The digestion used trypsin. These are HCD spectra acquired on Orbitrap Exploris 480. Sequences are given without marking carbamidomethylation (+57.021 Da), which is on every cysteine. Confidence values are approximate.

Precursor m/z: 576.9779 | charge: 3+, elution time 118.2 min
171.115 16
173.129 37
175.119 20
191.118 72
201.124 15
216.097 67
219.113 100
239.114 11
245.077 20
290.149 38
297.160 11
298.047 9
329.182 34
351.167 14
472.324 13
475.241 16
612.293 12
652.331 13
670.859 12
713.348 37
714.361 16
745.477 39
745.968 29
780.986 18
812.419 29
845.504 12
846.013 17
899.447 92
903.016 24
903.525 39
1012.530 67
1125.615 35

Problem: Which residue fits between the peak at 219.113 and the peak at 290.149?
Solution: The difference is 71.036, which corresponds to alanine (A), residue mass 71.037.

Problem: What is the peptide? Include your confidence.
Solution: {"FAAVSQLLSVTHNWR": "99%"}

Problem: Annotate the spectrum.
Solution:
ion	m/z
y1	175.119
y3	475.241
y5	713.348
y6	812.419
y7	899.447
y8	1012.530
y9	1125.615
y11^2+	670.859
b2	219.113
b3	290.149
a2	191.118
internal AV	171.115
internal LS-CO	173.129
internal LS	201.124
internal SQ	216.097
internal TH	239.114
internal SQL	329.182

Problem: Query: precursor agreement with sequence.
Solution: The deviation from the calculated m/z of 576.9775 is +0.7 ppm.

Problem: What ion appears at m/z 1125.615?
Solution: What appears at m/z 1125.615 is y9, namely the last 9 residues (LLSVTHNWR), charge 1+.

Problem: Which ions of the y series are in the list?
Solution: y1, y3, y5, y6, y7, y8, y9 and y11.